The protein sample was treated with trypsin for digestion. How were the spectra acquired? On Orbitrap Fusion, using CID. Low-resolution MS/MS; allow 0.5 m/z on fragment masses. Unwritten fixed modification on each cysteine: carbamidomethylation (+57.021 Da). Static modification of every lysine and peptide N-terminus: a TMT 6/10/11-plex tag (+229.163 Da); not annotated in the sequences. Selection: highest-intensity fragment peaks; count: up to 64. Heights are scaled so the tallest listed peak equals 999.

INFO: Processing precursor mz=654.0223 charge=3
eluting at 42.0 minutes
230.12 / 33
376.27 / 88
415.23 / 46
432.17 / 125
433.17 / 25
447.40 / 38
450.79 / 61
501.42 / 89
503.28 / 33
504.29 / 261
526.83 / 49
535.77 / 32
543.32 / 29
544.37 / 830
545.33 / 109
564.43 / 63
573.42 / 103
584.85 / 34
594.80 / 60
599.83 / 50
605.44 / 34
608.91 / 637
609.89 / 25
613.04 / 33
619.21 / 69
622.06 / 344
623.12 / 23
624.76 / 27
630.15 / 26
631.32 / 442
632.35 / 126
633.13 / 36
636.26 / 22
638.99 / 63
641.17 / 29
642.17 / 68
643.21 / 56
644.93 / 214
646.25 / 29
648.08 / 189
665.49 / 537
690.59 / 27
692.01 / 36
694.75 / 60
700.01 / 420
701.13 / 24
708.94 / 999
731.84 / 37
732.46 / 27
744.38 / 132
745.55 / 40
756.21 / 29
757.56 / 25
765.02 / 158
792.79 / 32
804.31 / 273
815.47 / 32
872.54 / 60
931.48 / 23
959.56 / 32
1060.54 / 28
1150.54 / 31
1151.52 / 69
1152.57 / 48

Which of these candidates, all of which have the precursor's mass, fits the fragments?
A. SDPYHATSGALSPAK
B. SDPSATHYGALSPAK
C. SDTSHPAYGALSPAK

Choice A (SDPYHATSGALSPAK). Number of matched b and y ions: 21 for A, 15 for B and 15 for C.

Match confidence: 99%
Peak annotations: 376.27 y1 | 432.17 b2 | 433.17 b2 isotope | 447.40 y2 | 501.42 b7^2 | 504.29 y13-H2O^3 | 544.37 y3 | 545.33 y3 isotope | 573.42 b9^2 | 608.91 b10^2 | 631.32 y4 | 632.35 y4 isotope | 648.08 precursor-H2O^3 | 665.49 b11^2 | 700.01 b12-H2O^2 | 708.94 b12^2 | 744.38 y5 | 745.55 y5 isotope | 765.02 y13^2 | 815.47 y6 | 872.54 y7 | 959.56 y8 | 1060.54 y9